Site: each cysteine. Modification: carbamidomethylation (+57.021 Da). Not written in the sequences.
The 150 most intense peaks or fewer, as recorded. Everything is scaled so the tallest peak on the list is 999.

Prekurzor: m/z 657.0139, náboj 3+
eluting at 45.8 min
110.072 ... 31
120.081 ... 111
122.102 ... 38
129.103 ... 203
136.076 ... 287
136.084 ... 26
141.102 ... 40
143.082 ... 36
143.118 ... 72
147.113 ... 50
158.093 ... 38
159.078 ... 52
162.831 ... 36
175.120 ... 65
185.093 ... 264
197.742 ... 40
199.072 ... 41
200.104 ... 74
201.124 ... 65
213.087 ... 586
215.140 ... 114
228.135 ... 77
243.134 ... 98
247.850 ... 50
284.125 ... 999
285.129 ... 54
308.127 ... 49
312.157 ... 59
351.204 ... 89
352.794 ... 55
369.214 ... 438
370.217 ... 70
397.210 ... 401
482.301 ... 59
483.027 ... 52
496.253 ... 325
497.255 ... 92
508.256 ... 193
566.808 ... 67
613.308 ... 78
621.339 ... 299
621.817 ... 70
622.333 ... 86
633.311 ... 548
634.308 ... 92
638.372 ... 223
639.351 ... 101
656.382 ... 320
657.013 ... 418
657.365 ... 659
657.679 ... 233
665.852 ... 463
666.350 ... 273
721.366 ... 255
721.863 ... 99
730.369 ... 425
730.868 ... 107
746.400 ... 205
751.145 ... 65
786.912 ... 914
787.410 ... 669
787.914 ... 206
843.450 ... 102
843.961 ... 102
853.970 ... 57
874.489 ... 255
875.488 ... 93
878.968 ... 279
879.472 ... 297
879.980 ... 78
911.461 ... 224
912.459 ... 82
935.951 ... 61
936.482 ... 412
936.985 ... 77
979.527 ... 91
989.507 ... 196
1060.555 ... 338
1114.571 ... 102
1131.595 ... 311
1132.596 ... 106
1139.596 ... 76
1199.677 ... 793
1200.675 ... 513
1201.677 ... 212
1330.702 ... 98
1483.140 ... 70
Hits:
1. PDAILQ(+0.98)AQAADKIHSSFR (confident)
Modified residues: deamidation on Q6 | Chemical formula: C86H137N25O28 | Calculated monoisotopic mass: 1968.0065 Da | Error: +6.8 ppm | Bond coverage: 14 of 17 | Protein's organism: Homo sapiens | Measured neutral mass: 1968.020 Da | Order taken from the database: A7-Q8, S15-F17
Explained peaks: y1 175.120 | y4 496.253 | y5 633.311 | y6 746.400 | y7 874.489 | y8 989.507 | y9 1060.555 | y10 1131.595 | y12 1330.702 | y12²⁺ 665.852 | y13²⁺ 730.369 | y14²⁺ 786.912 | y15²⁺ 843.450 | y16²⁺ 878.968 | y17²⁺ 936.482 | b2 213.087 | b3 284.125 | b4 397.210 | y1-NH3 158.093 | y10-NH3 1114.571 | y11-NH3²⁺ 621.817 | y13-H2O²⁺ 721.366 | a2 185.093 | a4 369.214 | prec³⁺ 657.013 | int AA 143.082 | int AQ 200.104 | int LQ(+0.98)-CO 215.140 | int LQ(+0.98) 243.134 | H immonium 110.072 | F immonium 120.081 | b3 M+1 285.129 | a4 M+1 370.217 | y4 M+1 497.255 | y12²⁺ M+1 666.350 | y13-H2O²⁺ M+1 721.863 | y13²⁺ M+1 730.868 | y14²⁺ M+1 787.410 | y14²⁺ M+2 787.914 | y7 M+1 875.488 | y16²⁺ M+1 879.472 | y16²⁺ M+2 879.980 | y17²⁺ M+1 936.985 | y10 M+1 1132.596

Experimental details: Sample origin: Homo sapiens. Fragmentation was carried out by HCD.